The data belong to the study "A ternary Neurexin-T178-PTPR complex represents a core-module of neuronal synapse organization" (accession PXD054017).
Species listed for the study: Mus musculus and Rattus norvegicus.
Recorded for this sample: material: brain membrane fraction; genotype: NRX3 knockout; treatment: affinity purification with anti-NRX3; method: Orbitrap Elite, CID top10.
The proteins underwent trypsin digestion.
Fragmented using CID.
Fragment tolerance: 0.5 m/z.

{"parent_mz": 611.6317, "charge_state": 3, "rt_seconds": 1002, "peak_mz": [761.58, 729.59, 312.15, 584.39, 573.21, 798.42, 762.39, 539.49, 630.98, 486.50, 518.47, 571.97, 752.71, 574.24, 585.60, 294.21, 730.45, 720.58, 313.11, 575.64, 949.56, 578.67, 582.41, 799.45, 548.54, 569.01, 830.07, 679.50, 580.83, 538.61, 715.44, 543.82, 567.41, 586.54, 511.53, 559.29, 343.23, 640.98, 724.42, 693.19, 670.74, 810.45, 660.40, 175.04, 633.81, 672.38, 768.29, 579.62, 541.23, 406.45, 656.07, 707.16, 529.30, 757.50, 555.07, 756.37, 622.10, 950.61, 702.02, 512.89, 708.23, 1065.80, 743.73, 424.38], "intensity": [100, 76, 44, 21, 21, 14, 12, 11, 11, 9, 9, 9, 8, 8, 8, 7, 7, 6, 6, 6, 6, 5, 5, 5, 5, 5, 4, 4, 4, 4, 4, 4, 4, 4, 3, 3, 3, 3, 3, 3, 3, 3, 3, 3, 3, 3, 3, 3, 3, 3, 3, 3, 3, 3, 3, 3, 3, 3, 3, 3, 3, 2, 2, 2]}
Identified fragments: 175.04 y1 +R; 312.15 y2 +H; 574.24 y4 +M(ox)D; 768.29 y6 +HG; 518.47 y9++ +PGL; 630.98 y11++ +PK; 343.23 b3 +ARD; 573.21 b5 +TE; 798.42 b7 +PK; 761.58 b14++; 830.07 b15++ +H; 752.71 b14-H2O++ or b14-NH3++; 799.45 b7 M+1
Top hit: ARDTEPKPGLHGM(ox)DHR, 98%
Calculated monoisotopic mass: 1831.8748 Da
Error: -0.8 ppm
Order not shown by the fragments: A1-D3, T4-E5, P6-K7, P8-L10, H11-G12, M13-D14